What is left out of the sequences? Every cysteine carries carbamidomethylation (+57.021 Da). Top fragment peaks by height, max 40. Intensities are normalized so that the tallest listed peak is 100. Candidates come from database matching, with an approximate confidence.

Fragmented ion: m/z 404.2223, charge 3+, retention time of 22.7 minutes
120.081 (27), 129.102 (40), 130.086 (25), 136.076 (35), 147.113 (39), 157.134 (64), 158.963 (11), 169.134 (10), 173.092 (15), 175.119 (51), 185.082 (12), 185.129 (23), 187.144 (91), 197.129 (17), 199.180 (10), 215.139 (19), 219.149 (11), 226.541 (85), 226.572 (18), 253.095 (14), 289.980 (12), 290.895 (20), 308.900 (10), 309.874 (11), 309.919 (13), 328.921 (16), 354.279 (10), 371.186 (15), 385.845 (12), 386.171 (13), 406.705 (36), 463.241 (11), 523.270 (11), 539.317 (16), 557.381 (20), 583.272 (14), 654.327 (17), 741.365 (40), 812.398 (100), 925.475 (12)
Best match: LATIASDNHLR
Confidence: 99%
Theoretical neutral mass: 1209.6466 Da
Share of listed intensity explained: 38%
Bonds covered: 6 of 10
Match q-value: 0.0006
Neutral mass: 1209.645 Da
Order taken from the database: L1-A2, D7-L10
Marked peaks: 812.398 [y7], 157.134 [a2], 175.119 [y1], 741.365 [y6], 406.705 [y7 2+], 185.129 [b2], 654.327 [y5], 539.317 [b6-H2O], 371.186 [y6 2+], 925.475 [y8], 463.241 [y8 2+]

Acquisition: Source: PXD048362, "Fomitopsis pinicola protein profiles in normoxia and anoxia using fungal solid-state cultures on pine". This one is from Fomitopsis pinicola. Protease for the digest: trypsin. Source instrument: Orbitrap Exploris 480.